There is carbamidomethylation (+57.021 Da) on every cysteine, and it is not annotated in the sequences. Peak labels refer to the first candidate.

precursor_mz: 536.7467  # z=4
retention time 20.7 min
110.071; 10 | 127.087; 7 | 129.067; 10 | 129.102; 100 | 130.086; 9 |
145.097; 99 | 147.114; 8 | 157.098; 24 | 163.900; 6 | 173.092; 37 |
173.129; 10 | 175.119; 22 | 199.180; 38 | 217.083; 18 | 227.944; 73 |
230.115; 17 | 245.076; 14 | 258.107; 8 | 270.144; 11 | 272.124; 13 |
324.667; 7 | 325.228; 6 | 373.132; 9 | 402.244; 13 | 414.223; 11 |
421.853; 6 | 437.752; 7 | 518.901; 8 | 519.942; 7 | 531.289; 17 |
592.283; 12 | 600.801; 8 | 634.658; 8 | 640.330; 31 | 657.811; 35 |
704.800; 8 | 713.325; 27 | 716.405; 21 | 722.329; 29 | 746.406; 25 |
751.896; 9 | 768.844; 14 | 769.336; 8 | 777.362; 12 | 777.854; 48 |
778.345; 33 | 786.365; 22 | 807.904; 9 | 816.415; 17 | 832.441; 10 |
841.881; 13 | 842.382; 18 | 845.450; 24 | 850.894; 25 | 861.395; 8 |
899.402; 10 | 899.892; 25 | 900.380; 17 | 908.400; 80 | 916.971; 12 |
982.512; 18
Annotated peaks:
129.102 → GV-CO internal
145.097 → a2
908.400 → y14²⁺
777.854 → y12-NH3²⁺
173.092 → b2
657.811 → y10²⁺
722.329 → y11²⁺
713.325 → y11-H2O²⁺
899.892 → y14-NH3²⁺
850.894 → y13²⁺
157.098 → GV internal
845.450 → y7
786.365 → y12²⁺
175.119 → y1
716.405 → y6
217.083 → DE-CO internal
982.512 → y8
842.382 → y13-NH3²⁺
531.289 → y4
230.115 → b3
245.076 → DE internal
402.244 → y3
841.881 → y13-H2O²⁺
272.124 → GVD internal
592.283 → y9-NH3²⁺
777.362 → y12-H2O²⁺
414.223 → y7-H2O²⁺
899.402 → y14-H2O²⁺
110.071 → H immonium
129.067 → AG internal
258.107 → EQ internal
600.801 → y9²⁺
Top hit: TAGVDEQENW[+31.9898]HEGKENIR
ID confidence: 0.90
PTMs: dioxidation on W10
Elemental formula: C88H134N28O35
Monoisotopic mass: 2142.9566 Da
Precursor error: +0.5 ppm
Intensity explained: 67%
Precursor neutral mass: 2142.958 Da

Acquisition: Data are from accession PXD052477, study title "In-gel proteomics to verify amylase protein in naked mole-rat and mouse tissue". Organisms in this study: Mus musculus and Heterocephalus glaber. Peptides were produced with trypsin as the protease. Fragmentation: HCD; instrument: Orbitrap Exploris 480.